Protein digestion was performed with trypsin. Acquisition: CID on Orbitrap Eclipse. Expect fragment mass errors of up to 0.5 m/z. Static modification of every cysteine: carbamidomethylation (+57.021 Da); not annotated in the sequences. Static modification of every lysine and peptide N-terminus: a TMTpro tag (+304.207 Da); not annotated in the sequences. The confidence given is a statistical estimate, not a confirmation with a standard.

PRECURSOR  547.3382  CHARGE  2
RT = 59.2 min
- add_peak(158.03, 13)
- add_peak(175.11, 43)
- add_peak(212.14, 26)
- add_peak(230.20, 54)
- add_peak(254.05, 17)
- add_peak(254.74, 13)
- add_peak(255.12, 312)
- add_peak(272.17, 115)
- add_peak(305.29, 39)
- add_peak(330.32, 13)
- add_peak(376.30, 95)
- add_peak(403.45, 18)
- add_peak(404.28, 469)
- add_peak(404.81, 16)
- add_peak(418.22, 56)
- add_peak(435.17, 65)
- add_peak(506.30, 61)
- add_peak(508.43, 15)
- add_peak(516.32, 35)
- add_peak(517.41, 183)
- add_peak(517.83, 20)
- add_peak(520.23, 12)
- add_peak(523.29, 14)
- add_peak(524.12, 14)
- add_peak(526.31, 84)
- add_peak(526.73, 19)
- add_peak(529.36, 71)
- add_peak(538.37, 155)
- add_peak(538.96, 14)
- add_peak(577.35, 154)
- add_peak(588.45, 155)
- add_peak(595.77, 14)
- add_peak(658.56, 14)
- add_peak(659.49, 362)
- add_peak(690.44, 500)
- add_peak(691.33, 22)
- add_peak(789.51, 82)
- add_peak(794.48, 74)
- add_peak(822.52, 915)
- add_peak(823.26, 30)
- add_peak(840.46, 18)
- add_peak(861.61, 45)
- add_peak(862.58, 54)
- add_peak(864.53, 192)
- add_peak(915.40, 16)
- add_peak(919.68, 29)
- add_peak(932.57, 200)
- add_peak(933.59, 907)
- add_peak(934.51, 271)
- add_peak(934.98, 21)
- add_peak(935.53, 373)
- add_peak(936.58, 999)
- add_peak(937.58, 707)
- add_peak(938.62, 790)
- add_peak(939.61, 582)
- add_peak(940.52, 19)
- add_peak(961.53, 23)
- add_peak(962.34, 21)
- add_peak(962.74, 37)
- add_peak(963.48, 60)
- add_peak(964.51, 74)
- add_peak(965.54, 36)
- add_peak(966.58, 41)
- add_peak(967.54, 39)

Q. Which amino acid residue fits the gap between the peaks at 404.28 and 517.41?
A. gap=113.13; residue=leucine or isoleucine (L/I); residue mass=113.08

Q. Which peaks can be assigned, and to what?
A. 175.11 is y1, 272.17 is y2, 435.17 is y3, 506.30 is y4, 577.35 is y5, 690.44 is y6, 404.28 is b1, 517.41 is b2, 588.45 is b3, 659.49 is b4, 822.52 is b5, 919.68 is b6, 418.22 is y3-NH3, 376.30 is a1, 794.48 is a5, 538.37 is precursor-H2O++, 691.33 is y6 M+1

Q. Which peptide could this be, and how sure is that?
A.
#1 VIAAYPR [0.99]